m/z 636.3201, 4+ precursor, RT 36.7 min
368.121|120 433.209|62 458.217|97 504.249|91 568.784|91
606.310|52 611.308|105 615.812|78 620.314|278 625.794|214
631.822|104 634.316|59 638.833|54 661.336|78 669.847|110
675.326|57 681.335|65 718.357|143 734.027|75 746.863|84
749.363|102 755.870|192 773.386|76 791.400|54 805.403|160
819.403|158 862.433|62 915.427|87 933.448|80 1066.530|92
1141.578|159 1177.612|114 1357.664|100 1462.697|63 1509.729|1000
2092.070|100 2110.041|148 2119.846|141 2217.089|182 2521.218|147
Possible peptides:
1. FIYSHYKQATVGDVNTERPGM(ox)L - 0.85
2. FIYSHYKQATVGDVNTERP(ox)GML - 0.05
Calculated mass: 2541.2322 Da
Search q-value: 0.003
Protein match: Acyl-CoA-binding protein (Cadr_000006694, A0A5N4E7I5)
Taxon: Camelus dromedarius
Precursor neutral mass: 2541.251 Da
Peak assignments under the best match: 620.314 = b(10)^2; 755.870 = b(13)^2; 805.403 = b(14)^2; 819.403 = y(7); 2110.041 = b(18); 718.357 = y(6); 669.847 = b(11)^2; 611.308 = b(10)-H2O^2; 631.822 = parent-H2O^4; 458.217 = y(8)-H2O^2; 504.249 = b(13)^3; 915.427 = y(8)-H2O; 746.863 = b(13)-H2O^2; 933.448 = y(8); 661.336 = b(11)-NH3^2; 862.433 = b(15)^2; 433.209 = y(4)

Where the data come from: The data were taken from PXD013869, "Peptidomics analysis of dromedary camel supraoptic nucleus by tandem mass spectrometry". Origin (species): Camelus dromedarius. Digestion: none; peptides measured without protease treatment. Run on impact HD.